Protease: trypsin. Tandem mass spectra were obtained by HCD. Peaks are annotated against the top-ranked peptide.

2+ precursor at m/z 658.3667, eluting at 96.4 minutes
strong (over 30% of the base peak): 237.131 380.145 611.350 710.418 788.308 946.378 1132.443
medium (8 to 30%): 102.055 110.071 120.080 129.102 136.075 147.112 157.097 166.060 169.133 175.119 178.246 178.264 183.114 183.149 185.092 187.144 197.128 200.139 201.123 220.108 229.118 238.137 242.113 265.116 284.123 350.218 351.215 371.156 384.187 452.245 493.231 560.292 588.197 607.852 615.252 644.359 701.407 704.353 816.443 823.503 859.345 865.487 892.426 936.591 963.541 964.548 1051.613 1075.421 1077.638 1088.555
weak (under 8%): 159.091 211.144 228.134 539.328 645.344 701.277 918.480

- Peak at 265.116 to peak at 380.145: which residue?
  Here the gap is 115.029, a match for aspartate (D) with its residue mass of 115.027.

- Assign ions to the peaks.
  102.055 [imm. E], 136.075 [imm. Y], 175.119 [y1], 265.116 [b2], 380.145 [b3], 384.187 [y3-NH3], 493.231 [b4], 611.350 [y5], 710.418 [y6], 823.503 [y7], 936.591 [y8], 1051.613 [y9]

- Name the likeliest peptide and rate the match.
  TYDLLVPLPER (99%)

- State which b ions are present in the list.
  b2, b3 and b4.